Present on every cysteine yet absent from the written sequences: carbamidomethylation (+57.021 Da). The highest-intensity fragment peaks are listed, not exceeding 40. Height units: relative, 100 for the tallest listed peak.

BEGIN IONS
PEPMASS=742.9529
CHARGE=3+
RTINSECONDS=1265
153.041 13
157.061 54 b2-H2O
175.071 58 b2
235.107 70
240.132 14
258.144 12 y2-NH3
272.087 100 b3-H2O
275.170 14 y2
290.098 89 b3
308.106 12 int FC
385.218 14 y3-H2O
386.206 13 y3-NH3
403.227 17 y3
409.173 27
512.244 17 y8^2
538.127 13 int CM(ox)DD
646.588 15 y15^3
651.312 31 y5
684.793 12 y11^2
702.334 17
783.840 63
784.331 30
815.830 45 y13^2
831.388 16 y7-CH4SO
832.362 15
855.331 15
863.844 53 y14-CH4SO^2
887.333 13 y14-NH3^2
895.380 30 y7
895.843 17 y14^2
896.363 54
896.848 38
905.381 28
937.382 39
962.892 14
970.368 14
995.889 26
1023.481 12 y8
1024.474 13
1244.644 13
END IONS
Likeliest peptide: SSDFCM(ox)DDTEKEDTM(ox)QQK [0.99]
Precursor mass error: -1.4 ppm | Intensity explained: 57% | Bonds covered: 10 of 17 | Taxon: Phaeocystis antarctica | Measured neutral mass: 2225.837 Da | Residues whose order the peaks leave open: M6-D7, D8-E10, E12-D13, T14-M15, Q17-K18

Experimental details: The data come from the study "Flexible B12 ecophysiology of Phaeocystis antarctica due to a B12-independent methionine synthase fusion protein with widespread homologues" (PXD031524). Organism: Phaeocystis antarctica. Enzyme used for proteolysis: trypsin. Instrument | Q Exactive.